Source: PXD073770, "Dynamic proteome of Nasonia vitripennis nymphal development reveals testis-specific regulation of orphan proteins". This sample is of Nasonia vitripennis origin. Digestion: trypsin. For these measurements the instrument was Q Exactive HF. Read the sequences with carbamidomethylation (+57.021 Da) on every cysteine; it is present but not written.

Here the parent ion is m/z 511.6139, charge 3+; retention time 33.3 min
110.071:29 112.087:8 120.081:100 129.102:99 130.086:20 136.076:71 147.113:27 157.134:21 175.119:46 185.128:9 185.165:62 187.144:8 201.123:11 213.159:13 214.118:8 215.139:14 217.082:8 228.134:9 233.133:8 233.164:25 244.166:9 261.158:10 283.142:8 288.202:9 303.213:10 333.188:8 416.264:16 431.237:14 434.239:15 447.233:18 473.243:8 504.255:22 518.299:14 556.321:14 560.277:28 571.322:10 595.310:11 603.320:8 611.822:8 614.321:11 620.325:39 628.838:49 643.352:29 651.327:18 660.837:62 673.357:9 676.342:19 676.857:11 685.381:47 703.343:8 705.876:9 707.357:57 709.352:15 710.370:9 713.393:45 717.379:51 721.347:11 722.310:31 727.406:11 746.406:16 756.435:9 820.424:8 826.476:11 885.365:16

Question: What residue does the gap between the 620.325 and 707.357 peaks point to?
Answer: The interval measures 87.032 and matches serine (S), residue mass 87.032.

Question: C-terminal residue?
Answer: R, arginine.

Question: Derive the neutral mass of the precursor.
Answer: It is 1531.820 Da, since (m/z − 1.00728) × 3 gives that value.

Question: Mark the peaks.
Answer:
- y(1) +R, 175.119
- y(3) +IQ, 416.264
- y(5) +GM(ox), 620.325
- y(6) +S, 707.357
- y(7) +I, 820.424
- y(10)²⁺ +RTQ, 603.320
- y(11)²⁺ +D, 660.837
- y(12)²⁺ +L, 717.379
- b(2) +VL, 213.159
- b(6), 713.393
- b(7) +I, 826.476
- y(5)-CH4SO, 556.321
- y(6)-CH4SO, 643.352
- y(7)-CH4SO, 756.435
- y(10)-CH4SO²⁺, 571.322
- y(11)-CH4SO²⁺, 628.838
- y(12)-CH4SO²⁺, 685.381
- a(2), 185.165
- imm(R-NH3), 112.087

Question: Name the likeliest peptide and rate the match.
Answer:
  VLDRTQISGM(ox)IQR	99%

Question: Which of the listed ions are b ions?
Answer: b2, b6 and b7.

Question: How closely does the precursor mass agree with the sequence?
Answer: theoretical_mz=511.6120; error=+3.8 ppm.

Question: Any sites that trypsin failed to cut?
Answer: After R4; 1 in total.

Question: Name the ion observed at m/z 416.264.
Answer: The m/z 416.264 peak is y(3), meaning the last 3 residues (IQR), charge 1+.